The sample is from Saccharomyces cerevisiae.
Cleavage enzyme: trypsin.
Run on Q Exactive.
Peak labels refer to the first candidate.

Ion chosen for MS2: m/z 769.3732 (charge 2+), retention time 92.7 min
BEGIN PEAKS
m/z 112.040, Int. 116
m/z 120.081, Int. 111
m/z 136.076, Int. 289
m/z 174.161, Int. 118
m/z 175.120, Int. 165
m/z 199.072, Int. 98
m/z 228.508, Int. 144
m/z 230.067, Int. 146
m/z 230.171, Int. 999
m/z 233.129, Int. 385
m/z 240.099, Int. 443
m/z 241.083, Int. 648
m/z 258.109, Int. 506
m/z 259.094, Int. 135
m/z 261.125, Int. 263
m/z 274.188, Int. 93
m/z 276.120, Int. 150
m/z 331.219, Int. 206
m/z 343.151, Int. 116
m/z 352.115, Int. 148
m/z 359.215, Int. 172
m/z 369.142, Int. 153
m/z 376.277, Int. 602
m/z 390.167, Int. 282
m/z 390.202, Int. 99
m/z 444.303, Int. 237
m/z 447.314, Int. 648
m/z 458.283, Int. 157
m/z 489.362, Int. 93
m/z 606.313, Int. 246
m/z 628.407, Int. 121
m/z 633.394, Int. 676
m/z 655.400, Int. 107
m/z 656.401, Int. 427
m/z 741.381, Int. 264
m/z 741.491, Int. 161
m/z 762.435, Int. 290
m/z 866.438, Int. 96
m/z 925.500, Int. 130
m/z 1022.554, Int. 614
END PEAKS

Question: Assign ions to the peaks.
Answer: 230.171 = tag ion; 633.394 = y3; 241.083 = b2-H2O; 447.314 = y2; 1022.554 = y6; 376.277 = y1; 762.435 = y4; 136.076 = Imm-Y; 390.167 = int(EPY); 369.142 = b3-H2O; 259.094 = b2; 925.500 = y5

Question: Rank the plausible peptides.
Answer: [Acetyl]-SEQEPYEWAK[TMT6plex] (confidence 0.99)

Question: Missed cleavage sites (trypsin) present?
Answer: None present.

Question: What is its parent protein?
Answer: ER membrane protein complex subunit 4 (EMC4, P53073), residues 2 to 11.